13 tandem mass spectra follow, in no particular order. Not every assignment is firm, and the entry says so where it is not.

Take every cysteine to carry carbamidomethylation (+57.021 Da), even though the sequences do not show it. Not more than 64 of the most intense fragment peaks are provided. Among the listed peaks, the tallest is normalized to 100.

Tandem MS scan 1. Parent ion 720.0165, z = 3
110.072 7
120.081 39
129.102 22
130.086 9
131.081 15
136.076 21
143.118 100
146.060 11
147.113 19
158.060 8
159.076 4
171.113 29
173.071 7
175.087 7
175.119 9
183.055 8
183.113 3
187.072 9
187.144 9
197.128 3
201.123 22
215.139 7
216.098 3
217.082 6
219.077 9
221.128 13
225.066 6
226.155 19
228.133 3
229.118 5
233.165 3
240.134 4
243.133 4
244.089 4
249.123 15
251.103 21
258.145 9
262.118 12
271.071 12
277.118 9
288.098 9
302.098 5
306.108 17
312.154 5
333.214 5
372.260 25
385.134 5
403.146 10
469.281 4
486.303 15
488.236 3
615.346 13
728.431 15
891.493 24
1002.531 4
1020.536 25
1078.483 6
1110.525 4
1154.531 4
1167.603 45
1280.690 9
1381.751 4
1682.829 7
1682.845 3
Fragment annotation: none made
Candidates, best first: unidentified

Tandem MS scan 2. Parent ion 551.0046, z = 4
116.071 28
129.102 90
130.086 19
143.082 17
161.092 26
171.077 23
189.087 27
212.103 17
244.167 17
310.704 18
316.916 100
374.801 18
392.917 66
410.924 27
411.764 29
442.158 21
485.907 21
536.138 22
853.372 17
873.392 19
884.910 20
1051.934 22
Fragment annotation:
  129.102 y1-18
  130.086 y1-17
  853.372 b14-18^2
Candidates, best first:
1. KIGIM(ox)EDLEDM(ox)RMEAMEK (prob. 10%)
2. KIGIMEDLEDM(ox)RM(ox)EAMEK (prob. 10%)
3. KIGIM(ox)EDLEDMRM(ox)EAMEK (prob. 10%)
4. KIGIMEDLEDM(ox)RMEAM(ox)EK (prob. 5%)
5. none of these (prob. 65%)
These differ only in where the modification sits.

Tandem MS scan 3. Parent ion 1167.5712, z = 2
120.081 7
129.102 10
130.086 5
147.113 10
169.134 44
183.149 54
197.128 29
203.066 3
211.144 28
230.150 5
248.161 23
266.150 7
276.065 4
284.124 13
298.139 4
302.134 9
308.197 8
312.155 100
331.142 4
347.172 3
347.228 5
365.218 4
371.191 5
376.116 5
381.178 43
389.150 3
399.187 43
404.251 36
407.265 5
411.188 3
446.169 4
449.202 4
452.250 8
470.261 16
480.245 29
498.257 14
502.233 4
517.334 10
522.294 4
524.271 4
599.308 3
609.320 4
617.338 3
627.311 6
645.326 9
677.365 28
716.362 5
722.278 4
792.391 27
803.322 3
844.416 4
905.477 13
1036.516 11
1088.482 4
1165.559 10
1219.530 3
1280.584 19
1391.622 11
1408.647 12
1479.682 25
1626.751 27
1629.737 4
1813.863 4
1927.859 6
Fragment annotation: none made
Candidates, best first: unidentified

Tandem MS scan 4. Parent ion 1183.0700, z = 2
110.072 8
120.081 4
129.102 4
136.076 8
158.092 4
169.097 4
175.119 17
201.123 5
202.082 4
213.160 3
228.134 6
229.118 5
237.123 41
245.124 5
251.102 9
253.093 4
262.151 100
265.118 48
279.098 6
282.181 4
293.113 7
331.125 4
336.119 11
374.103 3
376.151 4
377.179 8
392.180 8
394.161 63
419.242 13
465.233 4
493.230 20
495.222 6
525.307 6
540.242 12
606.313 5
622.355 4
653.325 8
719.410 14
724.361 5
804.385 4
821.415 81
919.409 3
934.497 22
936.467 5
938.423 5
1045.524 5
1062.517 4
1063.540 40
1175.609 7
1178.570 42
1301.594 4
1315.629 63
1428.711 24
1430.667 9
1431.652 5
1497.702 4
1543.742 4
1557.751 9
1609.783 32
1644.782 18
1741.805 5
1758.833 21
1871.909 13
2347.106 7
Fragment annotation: none made
Candidates, best first: unidentified

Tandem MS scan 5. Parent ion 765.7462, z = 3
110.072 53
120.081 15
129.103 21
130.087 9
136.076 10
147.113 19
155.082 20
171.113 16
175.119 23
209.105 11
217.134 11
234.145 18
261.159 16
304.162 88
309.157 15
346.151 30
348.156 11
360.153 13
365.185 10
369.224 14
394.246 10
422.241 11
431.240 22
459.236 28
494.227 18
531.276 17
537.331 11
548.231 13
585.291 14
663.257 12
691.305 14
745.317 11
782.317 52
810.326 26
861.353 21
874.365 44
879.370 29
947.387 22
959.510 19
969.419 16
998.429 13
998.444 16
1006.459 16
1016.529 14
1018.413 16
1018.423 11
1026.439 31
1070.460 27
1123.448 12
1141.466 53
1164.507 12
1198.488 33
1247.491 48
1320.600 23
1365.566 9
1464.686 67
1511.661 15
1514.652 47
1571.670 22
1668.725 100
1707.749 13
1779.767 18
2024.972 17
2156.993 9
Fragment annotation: none made
Candidates, best first: unknown

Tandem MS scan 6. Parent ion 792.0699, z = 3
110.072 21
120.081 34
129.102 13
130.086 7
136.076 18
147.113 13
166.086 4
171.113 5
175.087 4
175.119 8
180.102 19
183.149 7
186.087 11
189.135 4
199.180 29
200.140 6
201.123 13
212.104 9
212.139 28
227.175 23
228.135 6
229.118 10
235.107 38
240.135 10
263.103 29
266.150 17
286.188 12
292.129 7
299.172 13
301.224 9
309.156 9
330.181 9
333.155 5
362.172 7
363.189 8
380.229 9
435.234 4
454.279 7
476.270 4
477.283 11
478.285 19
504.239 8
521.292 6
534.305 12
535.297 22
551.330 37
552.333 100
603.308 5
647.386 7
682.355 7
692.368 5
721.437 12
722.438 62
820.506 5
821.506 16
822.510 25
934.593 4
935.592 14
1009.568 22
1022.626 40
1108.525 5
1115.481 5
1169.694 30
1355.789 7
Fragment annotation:
  235.107 a2
  120.081 Imm-F
  263.103 b2
  1009.568 y9
  110.072 Imm-H
  136.076 Imm-Y
  147.113 y1
  299.172 int. ALN
  129.102 y1-18
  534.305 int. PSHLV
  363.189 y3
  362.172 b3
  647.386 int. PSHLVI
  130.086 y1-17
  435.234 int. LPSH
  476.270 y4
Candidates, best first:
1. DFVEALNGDYQLPSHLVISEK (prob. 85%)
2. none of these (prob. 15%)
Matched intensity: 26%
Cleavages seen: 6 of 20

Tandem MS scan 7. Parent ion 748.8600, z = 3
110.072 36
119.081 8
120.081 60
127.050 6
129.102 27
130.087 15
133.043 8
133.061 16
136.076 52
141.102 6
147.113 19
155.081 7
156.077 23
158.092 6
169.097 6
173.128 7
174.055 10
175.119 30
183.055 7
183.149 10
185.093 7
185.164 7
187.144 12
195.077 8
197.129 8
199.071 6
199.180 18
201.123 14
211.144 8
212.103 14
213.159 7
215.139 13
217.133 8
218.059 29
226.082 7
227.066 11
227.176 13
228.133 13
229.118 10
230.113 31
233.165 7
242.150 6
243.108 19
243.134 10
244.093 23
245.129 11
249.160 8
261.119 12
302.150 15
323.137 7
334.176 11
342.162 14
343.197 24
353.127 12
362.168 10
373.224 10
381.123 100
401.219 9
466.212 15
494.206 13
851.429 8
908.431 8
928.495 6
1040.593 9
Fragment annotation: none made
Candidates, best first: none found

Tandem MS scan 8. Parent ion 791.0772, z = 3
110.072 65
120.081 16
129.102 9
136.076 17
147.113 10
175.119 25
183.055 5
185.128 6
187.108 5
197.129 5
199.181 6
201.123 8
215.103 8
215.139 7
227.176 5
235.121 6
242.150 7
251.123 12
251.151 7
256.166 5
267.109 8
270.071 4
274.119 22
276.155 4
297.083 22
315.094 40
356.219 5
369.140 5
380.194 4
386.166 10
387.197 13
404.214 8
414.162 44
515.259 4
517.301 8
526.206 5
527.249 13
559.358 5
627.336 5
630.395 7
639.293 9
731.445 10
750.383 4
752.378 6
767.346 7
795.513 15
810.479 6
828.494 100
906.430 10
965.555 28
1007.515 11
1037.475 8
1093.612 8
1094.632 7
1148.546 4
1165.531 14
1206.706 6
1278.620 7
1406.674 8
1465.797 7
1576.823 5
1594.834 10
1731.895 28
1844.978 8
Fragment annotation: none made
Candidates, best first: unidentified

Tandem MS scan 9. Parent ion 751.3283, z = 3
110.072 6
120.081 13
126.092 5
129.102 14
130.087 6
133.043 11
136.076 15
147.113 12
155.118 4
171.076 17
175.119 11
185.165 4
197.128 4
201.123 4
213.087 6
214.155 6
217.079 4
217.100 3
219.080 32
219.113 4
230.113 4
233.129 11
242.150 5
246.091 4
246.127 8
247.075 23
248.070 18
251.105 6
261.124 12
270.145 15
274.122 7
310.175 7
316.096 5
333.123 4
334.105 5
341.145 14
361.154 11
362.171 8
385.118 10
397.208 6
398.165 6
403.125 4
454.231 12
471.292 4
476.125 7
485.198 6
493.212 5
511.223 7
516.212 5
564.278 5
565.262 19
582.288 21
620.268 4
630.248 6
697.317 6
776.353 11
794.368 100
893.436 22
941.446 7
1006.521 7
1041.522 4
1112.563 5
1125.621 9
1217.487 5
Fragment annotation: none made
Candidates, best first: unidentified

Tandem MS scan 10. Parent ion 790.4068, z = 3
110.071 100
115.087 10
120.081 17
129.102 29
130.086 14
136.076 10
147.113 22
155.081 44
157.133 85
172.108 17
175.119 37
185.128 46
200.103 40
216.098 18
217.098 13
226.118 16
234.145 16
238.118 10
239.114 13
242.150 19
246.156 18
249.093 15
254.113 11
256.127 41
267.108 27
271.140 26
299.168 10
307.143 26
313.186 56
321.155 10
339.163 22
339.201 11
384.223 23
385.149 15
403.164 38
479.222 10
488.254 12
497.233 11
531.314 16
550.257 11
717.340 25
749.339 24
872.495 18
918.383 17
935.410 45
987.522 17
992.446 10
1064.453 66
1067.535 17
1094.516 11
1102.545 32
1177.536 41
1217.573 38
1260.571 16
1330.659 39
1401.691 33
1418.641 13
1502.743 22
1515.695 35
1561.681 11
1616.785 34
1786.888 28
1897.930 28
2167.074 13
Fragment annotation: none made
Candidates, best first: no reliable match

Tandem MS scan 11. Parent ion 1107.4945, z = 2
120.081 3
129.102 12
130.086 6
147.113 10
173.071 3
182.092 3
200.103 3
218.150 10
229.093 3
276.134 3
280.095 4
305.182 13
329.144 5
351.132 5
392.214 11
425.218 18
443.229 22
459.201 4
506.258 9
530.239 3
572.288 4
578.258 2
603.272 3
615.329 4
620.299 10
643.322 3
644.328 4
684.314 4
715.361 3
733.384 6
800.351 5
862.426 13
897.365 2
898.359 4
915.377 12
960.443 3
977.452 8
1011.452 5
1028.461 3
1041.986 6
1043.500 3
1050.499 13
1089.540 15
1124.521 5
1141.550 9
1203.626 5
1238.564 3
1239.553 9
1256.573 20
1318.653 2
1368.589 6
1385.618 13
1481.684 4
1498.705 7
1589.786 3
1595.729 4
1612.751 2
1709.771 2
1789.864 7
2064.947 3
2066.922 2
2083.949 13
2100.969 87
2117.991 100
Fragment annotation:
  305.182 y3
  129.102 y1-18
  147.113 y1
  218.150 y2
  130.086 y1-17
  684.314 y6
  1238.564 b13
  960.443 b10-17
Candidates, best first:
1. AKSRMGM(ox)AAGSSSYEESYSAK (prob. 60%)
2. AKSRM(ox)GMAAGSSSYEESYSAK (prob. 30%)
These differ only in where the modification sits.

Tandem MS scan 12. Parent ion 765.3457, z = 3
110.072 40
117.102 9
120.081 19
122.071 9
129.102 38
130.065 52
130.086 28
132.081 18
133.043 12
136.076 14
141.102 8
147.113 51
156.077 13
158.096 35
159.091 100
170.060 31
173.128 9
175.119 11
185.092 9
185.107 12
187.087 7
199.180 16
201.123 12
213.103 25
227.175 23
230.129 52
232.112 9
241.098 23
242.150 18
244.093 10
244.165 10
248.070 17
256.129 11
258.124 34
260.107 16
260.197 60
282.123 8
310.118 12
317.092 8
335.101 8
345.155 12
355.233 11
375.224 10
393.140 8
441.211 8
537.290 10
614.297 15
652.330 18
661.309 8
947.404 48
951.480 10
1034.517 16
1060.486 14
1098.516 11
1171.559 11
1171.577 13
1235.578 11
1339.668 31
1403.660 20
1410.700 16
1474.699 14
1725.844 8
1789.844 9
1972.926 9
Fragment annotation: none made
Candidates, best first: unidentified

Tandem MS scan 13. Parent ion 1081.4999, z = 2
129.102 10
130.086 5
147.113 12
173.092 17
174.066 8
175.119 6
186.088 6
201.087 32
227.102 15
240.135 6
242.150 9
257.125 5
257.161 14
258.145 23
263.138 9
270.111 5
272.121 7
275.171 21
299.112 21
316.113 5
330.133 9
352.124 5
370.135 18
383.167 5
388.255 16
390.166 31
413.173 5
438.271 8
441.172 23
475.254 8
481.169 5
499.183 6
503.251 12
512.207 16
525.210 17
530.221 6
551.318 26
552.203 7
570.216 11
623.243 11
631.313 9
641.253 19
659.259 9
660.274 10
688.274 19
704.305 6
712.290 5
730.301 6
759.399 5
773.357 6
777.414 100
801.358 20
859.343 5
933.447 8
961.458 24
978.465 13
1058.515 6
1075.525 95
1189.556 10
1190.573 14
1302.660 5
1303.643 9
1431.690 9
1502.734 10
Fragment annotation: none made
Candidates, best first: unknown

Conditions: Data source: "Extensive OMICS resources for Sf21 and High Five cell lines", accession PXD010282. Organisms in this study: Spodoptera frugiperda and Trichoplusia ni. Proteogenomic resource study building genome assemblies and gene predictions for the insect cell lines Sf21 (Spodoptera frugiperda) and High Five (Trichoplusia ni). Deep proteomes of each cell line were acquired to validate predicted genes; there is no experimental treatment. Enzyme used for proteolysis: trypsin. Fragments with a clear isotope pattern were recalculated as singly charged ions.